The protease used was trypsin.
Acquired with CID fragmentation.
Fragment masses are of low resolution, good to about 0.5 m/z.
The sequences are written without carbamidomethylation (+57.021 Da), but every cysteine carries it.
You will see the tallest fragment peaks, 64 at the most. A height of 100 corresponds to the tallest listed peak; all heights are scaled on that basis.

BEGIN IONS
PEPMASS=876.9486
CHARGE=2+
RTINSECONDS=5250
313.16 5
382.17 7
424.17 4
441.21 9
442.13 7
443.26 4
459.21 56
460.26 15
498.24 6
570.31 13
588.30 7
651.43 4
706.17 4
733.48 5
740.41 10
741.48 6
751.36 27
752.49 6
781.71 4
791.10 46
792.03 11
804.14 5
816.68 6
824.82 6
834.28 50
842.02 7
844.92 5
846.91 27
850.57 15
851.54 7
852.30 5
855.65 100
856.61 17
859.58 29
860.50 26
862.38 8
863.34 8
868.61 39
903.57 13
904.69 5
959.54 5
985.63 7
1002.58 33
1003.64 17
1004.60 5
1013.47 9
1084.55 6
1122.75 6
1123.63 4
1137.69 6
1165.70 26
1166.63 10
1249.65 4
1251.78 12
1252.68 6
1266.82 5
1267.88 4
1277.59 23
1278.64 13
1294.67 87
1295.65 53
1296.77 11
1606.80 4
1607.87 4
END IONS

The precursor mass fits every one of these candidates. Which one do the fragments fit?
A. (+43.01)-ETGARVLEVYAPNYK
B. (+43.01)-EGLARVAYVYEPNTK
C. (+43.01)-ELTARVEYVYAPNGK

It is B, (+43.01)-EGLARVAYVYEPNTK. In terms of matched b and y ions, the counts are 5 for A, 16 for B and 7 for C.

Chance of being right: 85%
Ions assigned:
mz,ion
1294.67,b11
459.21,y4
1295.65,b11 isotope
791.10,y14 2+
1002.58,b9
751.36,y6
1165.70,b10
1277.59,b11-NH3
1003.64,b9 isotope
850.57,y7
460.26,y4 isotope
903.57,b8
1278.64,b11-NH3 isotope
570.31,b5
1166.63,b10 isotope
740.41,b7
1013.47,y8
441.21,y4-H2O
985.63,b9-NH3
588.30,y5
851.54,y7 isotope
741.48,b7 isotope
752.49,y6 isotope
1084.55,y9
1137.69,a10
904.69,b8 isotope
733.48,y6-H2O
706.17,y12 2+
1607.87,b14 isotope
1606.80,b14
651.43,b6-H2O